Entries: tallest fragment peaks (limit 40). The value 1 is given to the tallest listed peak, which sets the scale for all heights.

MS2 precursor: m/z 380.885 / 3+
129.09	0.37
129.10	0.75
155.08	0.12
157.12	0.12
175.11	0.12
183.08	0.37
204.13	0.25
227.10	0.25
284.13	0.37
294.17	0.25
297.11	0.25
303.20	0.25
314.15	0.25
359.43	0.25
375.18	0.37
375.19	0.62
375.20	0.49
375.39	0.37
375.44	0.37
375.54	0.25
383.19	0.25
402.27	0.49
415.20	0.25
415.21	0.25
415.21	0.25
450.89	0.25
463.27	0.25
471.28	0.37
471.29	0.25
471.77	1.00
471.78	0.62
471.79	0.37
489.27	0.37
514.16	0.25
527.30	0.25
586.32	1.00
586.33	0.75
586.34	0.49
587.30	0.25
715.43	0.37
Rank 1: AQNLKPGEVGK
Estimated confidence: confident
Modifications: none
Theoretical neutral mass: 1139.6299 Da
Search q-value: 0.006
Neutral mass: 1139.633 Da
Order not shown by the fragments: A1-Q2, L4-K5, G7-E8, G10-K11
Assigned peaks: 204.13 is y2+, 303.20 is y3+, 489.27 is y5+, 586.32 is y6+, 471.28 is y9++, 314.15 is b3+, 415.21 is y4-NH3+, 183.08 is b2-NH3+, 297.11 is b3-NH3+, 284.13 is int(PGE), 383.19 is int(PGEV)

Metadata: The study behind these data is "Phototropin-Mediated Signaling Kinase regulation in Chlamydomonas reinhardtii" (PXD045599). Derived from Chlamydomonas reinhardtii. Cell lysis, methanol-chloroform precipitation, trypsin digestion, C18 cleanup, Fe-IMAC phosphopeptide enrichment, nanoUPLC C18 separation, TripleTOF 5600, label-free. The digest was prepared with trypsin. The instrument was TripleTOF 5600.